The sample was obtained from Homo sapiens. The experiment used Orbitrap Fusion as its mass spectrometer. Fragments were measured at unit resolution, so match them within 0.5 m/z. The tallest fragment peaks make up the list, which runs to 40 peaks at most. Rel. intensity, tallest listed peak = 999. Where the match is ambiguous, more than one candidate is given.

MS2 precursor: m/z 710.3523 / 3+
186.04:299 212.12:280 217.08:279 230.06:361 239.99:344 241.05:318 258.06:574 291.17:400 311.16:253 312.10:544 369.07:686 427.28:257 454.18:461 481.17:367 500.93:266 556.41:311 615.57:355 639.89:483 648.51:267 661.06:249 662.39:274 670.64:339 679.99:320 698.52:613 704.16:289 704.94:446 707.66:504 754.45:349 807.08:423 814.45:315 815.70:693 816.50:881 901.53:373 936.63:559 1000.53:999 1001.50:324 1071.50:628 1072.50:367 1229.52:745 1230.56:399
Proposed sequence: QEAGISEGQGTAGEEEEK(+8)K(+8)K(+8) (prob. 99%)
Monoisotopic mass: 2128.0346 Da
Matched intensity: 61%
Backbone bonds with an ion: 10 of 19
Species: Homo sapiens
Neutral mass: 2128.035 Da
Assignments:
186.04 299 unassigned
212.12 280 unassigned
217.08 279 unassigned
230.06 361 a2+
239.99 344 b2-H2O+
241.05 318 unassigned
258.06 574 b2+
291.17 400 y2+
311.16 253 b3-H2O+
312.10 544 b3-NH3+
369.07 686 b4-NH3+
427.28 257 y3+
454.18 461 unassigned
481.17 367 b5-H2O+
500.93 266 y8++
556.41 311 y4+
615.57 355 y11++
639.89 483 unassigned
648.51 267 unassigned
661.06 249 unassigned
662.39 274 unassigned
670.64 339 unassigned
679.99 320 unassigned
698.52 613 unassigned
704.16 289 precursor-H2O+++
704.94 446 unassigned
707.66 504 y13++
754.45 349 unassigned
807.08 423 unassigned
814.45 315 y6+
815.70 693 y15++
816.50 881 unassigned
901.53 373 unassigned
936.63 559 y18++
1000.53 999 y8+
1001.50 324 y8+ M+1
1071.50 628 y9+
1072.50 367 y9+ M+1
1229.52 745 y11+
1230.56 399 y11+ M+1